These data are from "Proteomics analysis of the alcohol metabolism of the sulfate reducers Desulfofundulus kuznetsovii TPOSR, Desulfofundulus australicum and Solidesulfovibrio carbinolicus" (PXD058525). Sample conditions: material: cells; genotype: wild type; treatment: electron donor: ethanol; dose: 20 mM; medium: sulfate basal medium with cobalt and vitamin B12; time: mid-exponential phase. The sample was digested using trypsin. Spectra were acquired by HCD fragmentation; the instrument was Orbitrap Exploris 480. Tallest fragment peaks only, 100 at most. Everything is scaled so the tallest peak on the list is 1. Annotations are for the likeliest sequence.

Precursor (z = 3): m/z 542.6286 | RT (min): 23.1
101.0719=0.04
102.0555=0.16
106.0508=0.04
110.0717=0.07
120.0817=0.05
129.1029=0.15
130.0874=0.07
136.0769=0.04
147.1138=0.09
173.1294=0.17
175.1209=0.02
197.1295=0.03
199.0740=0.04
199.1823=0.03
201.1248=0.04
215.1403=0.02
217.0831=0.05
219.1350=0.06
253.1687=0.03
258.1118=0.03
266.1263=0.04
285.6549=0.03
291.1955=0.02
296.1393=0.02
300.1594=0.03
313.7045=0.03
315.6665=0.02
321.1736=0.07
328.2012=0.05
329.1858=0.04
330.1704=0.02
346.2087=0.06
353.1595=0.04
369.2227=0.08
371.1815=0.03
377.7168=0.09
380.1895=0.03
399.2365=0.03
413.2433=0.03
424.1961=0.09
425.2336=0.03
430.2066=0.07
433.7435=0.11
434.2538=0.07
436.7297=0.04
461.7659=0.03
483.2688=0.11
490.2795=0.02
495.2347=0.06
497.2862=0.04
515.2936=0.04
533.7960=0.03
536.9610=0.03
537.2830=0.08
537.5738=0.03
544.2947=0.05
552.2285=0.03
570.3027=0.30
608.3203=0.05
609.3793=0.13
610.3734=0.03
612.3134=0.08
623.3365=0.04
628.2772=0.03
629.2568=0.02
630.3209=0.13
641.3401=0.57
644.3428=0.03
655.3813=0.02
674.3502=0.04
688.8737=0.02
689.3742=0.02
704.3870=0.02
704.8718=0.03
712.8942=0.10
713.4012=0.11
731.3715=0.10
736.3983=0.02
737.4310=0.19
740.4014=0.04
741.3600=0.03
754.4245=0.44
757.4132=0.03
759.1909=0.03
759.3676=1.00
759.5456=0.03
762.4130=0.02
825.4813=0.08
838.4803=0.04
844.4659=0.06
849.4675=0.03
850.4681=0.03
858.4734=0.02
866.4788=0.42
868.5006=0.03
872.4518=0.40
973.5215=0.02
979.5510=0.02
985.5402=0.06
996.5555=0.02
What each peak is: 147.1138 y1 +K, 346.2087 y3 +QA, 483.2688 y4 +H, 570.3027 y5 +S, 285.6549 y5++, 641.3401 y6 +A, 321.1736 y6++, 754.4245 y7 +L, 377.7168 y7++, 434.2538 y8++ +I, 996.5555 y9 +E, 430.2066 b4, 630.3209 b6 +IS, 315.6665 b6++, 759.3676 b7 +E, 380.1895 b7++, 872.4518 b8 +I, 436.7297 b8++, 985.5402 b9 +L, 704.8718 b13++, 129.1029 y1-H2O, 130.0874 y1-NH3, 201.1248 y2-NH3, 328.2012 y3-H2O, 329.1858 y3-NH3, 623.3365 y6-H2O, 612.3134 b6-H2O, 741.3600 b7-H2O, 371.1815 b7-H2O++, 731.3715 b14-H2O++, 199.0740 int SE-H2O, 217.0831 int SE, 266.1263 int HQ, 296.1393 int ASH, 330.1704 int ISE, 353.1595 int SHQ, 424.1961 int ASHQ, 101.0719 imm(Q), 102.0555 imm(E), 110.0717 imm(H)
Putative IDs:
* DRSAISEILASHQAK: secure
Modified residues: none; Chemical formula: C68H116N22O24; Share of listed intensity explained: 61%; Bond coverage: 10 of 14; Stretches of unproven order: D1-A4, I5-S6
Further peaks fit a co-eluting peptide: LREPLQELS/2 at m/z 542.81, with 106.0508 y1, 219.1350 y2, 399.2365 b3, 609.3793 b5, 737.4310 b6, 866.4788 b7